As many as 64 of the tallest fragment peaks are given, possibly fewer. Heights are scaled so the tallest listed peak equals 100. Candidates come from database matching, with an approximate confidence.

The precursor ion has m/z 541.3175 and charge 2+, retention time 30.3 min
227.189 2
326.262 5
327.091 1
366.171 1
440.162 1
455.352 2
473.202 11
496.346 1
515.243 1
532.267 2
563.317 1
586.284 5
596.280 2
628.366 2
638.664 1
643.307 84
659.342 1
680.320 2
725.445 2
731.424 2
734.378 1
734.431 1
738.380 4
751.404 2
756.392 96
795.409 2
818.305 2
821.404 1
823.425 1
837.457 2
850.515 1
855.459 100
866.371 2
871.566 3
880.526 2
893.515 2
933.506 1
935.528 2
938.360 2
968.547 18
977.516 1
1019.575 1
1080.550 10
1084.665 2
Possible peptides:
* ILVLGLDN(-nh3)GGK 0.70
Fragment ions: [(855.459, "y9"), (756.392, "y8"), (643.307, "y7"), (968.547, "y10"), (473.202, "y5"), (586.284, "y6"), (738.380, "y8-H2O"), (837.457, "y9-H2O"), (935.528, "b10"), (496.346, "b5")]

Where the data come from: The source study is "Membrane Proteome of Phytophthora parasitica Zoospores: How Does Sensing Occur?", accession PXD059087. The sample originates from Phytophthora nicotianae. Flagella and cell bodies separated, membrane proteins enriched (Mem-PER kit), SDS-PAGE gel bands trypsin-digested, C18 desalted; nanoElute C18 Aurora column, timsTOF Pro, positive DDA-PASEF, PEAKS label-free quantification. Sample details: material: zoospore flagella membrane fraction; time: zoospore stage; medium: V8 liquid medium, then 2% water agar for 7 days, zoospores released in water; extract: membrane-enriched (Mem-PER), SDS-PAGE gel band in-gel tryptic digest. The proteins underwent trypsin digestion. Spectra were acquired on timsTOF Pro.